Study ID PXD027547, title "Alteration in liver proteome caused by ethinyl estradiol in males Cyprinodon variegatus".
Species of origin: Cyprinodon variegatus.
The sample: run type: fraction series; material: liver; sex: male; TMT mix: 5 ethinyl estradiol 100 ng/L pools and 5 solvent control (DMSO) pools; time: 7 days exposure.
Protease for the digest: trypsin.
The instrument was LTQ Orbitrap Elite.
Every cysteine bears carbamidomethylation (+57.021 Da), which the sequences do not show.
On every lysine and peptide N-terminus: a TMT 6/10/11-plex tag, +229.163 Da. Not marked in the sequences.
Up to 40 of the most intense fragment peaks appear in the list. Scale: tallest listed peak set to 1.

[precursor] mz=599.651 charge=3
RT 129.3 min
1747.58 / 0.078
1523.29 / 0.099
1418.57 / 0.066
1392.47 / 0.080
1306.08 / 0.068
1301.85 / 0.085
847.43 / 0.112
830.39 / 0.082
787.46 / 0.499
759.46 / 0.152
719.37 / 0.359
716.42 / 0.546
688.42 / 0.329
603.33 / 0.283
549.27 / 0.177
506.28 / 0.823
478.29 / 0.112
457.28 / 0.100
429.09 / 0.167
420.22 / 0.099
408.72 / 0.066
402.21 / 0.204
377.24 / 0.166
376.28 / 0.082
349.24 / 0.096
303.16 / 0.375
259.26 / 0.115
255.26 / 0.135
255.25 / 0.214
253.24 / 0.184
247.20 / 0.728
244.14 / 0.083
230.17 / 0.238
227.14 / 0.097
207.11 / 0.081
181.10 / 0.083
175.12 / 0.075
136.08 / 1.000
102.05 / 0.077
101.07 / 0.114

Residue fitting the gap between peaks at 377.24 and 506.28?
Here the gap is 129.04, a match for glutamate (E) with its residue mass of 129.04.

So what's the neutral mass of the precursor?
Applying (m/z − 1.00728) × 3 yields 1795.931 Da.

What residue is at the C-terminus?
It is arginine (R).

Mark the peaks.
Y immonium (136.08), b2 (506.28), b4 (716.42), b5 (787.46), y7 (719.37), a4 (688.42), b3 (603.33), tag ion (230.17), y4-H2O (402.21), y5 (549.27), b1 (377.24), a5 (759.46), Q immonium (101.07), a2 (478.29), y8 (847.43), y4 (420.22), a1 (349.24), y2-H2O (244.14), y8-NH3 (830.39), E immonium (102.05), y1 (175.12)

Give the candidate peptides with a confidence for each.
1) FEPLAYQGLETGSR: 99%

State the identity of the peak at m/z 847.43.
At m/z 847.43 the ion is y8, which denotes the last 8 residues (QGLETGSR), charge 1+.

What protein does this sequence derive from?
4-hydroxyphenylpyruvate dioxygenase (A0A3Q2E635), residues 42 to 55; it is shared, with other genes numbering 2.

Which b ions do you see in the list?
b1, b2, b3, b4 and b5.

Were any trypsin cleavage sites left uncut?
None present.